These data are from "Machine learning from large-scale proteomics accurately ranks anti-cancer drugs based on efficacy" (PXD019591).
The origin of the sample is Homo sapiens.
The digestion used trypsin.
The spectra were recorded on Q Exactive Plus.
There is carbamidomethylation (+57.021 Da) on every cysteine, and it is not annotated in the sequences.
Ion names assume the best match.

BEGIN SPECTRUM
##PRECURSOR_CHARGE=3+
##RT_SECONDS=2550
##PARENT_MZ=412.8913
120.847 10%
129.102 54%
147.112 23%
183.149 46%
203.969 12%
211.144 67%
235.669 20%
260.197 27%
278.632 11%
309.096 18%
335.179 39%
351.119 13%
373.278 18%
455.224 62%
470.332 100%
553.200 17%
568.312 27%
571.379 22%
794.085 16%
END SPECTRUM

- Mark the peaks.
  {"y1-H2O": 129.102, "y1": 147.112, "int(PL-CO)": 183.149, "int(PL)": 211.144, "y4^2": 235.669, "y2": 260.197, "b6-H3PO4^2": 335.179, "y3": 373.278, "b4-H3PO4": 455.224, "y4": 470.332, "b4": 553.200, "b5-H3PO4": 568.312, "y5": 571.379}

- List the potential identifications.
  S[Phospho]KEQLTPLIK
Assignment confidence: almost certain, 99%

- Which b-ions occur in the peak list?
  b4.

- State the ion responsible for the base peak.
  The peak at m/z 470.332 is y4: the last 4 residues (PLIK), charge 1+.

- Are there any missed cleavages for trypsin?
  After K2; 1 in total.

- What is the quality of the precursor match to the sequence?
  The deviation from the calculated m/z of 412.8915 is -0.5 ppm.